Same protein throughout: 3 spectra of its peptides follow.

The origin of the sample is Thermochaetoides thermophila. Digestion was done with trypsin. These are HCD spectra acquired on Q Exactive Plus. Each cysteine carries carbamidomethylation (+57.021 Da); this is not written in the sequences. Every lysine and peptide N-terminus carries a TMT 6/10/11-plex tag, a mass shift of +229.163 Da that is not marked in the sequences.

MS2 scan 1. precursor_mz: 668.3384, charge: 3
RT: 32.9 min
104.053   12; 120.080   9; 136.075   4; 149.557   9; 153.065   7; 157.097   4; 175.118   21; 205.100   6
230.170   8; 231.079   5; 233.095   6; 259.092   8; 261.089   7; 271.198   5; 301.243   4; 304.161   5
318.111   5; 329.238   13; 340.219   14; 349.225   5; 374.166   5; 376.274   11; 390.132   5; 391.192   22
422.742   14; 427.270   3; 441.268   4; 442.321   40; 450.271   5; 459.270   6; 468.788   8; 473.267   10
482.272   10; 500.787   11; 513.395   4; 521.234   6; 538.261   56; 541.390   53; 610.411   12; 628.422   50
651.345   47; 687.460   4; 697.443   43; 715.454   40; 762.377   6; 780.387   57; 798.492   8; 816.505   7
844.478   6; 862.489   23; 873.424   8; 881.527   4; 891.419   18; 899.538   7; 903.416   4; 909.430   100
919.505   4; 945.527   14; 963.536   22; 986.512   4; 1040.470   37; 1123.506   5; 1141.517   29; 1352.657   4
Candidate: VLVSSM[Oxidation]TMEEIFSER
ID confidence: 0.99
Fragment assignments: 104.053 is imm M, 120.080 is imm F, 175.118 is y1, 205.100 is internal-TM-28, 230.170 is cleaved tag, 233.095 is internal-TM, 259.092 is internal-EE, 261.089 is internal-ME, 301.243 is a1, 304.161 is y2, 329.238 is b1, 374.166 is y3-17, 390.132 is internal-MEE, 391.192 is y3, 442.321 is b2, 513.395 is a3, 521.234 is y4-17, 538.261 is y4, 541.390 is b3, 610.411 is b4-18, 628.422 is b4, 651.345 is y5, 687.460 is a5, 697.443 is b5-18, 715.454 is b5, 762.377 is y6-18, 780.387 is y6, 798.492 is b6-64, 844.478 is b6-18, 862.489 is b6, 891.419 is y7-18, 899.538 is b7-64, 909.430 is y7, 945.527 is b7-18, 963.536 is b7, 1040.470 is y8, 1123.506 is y9-18, 1141.517 is y9, 1352.657 is b10

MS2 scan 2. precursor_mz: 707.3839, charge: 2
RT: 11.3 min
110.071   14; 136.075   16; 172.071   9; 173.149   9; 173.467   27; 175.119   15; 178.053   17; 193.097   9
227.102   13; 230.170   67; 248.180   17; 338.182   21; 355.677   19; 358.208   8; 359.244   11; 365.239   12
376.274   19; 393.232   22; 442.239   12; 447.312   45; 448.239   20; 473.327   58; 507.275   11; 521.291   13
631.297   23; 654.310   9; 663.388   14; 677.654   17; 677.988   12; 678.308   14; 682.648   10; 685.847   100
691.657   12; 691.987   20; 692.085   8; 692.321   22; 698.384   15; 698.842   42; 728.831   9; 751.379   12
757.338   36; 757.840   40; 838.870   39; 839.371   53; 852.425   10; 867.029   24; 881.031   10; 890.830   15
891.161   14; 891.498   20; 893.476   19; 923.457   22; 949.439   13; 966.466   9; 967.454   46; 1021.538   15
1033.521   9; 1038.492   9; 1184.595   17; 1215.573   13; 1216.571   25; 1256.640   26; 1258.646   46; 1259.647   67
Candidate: YQTETDAK
ID confidence: 0.99
Fragment assignments: 136.075 is imm Y, 230.170 is cleaved tag, 359.244 is y1-17, 365.239 is a1, 376.274 is y1, 393.232 is b1, 447.312 is y2, 521.291 is b2, 663.388 is y4, 698.384 is precursor-18(2+), 751.379 is b4, 852.425 is b5, 893.476 is y6, 949.439 is b6-18, 967.454 is b6, 1021.538 is y7, 1038.492 is b7

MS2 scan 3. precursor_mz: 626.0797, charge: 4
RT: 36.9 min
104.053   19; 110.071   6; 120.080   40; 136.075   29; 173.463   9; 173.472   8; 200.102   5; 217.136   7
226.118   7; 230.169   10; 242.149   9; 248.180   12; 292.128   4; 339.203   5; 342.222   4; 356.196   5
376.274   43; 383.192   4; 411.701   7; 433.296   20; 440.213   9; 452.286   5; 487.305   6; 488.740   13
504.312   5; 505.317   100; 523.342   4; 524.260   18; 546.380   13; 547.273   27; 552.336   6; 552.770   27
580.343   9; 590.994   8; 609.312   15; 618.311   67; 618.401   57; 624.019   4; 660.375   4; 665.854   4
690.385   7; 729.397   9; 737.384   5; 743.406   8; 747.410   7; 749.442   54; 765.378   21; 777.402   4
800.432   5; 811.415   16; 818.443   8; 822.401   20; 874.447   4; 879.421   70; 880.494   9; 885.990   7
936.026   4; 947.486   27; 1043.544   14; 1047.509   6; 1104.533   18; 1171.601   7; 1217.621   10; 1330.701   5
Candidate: MADAFGGPAGLLQYMMIEK
ID confidence: 0.99
Fragment assignments: 104.053 is imm M, 120.080 is imm F, 136.075 is imm Y, 226.118 is internal-GPA, 230.169 is cleaved tag, 242.149 is internal-LQ, 292.128 is internal-QY, 339.203 is internal-PAGL, 376.274 is y1, 452.286 is internal-PAGLL, 487.305 is y2-18, 505.317 is y2, 547.273 is b3, 580.343 is internal-PAGLLQ, 618.311 is b4, 618.401 is y3, 690.385 is y9-18(2+), 737.384 is a5, 749.442 is y4, 765.378 is b5, 822.401 is b6, 879.421 is b7, 1043.544 is y6, 1047.509 is b9, 1104.533 is b10, 1171.601 is y7, 1217.621 is b11, 1330.701 is b12

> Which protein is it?
Band 7 domain-containing protein (CTHT_0019930, G0S372, Chaetomium thermophilum).

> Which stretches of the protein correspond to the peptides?
VLVSSMTMEEIFSER (151-165), YQTETDAK (394-401), MADAFGGPAGLLQYMMIEK (468-486).

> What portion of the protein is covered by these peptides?
covered=42; length=582 residues; coverage=7%